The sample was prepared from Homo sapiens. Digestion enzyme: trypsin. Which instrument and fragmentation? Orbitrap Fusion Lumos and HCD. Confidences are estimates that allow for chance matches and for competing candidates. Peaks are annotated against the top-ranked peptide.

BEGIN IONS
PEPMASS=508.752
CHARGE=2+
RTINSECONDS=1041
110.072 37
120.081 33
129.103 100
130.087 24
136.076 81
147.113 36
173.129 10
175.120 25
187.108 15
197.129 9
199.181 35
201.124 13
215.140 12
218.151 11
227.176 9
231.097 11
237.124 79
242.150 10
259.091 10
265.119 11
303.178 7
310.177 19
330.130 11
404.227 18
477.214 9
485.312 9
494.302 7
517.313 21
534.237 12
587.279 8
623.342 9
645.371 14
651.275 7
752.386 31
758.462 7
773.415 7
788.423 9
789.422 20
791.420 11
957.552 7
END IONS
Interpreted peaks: y1-H2O+ 129.103, y1-NH3+ 130.087, Imm-Y 136.076, y1+ 147.113, a2+ 237.124, b2+ 265.119, y2+ 310.177, internal EEA 330.130, y4+ 494.302, y5+ 623.342, y6+ 752.386
Potential peptides: {"TYEEALYK": 0.99}
Modified residues: none
Calculated monoisotopic mass: 1015.4862 Da
Matched intensity: 50%
Bond coverage: 5 of 7
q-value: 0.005
Taxon: Homo sapiens
Measured neutral mass: 1015.489 Da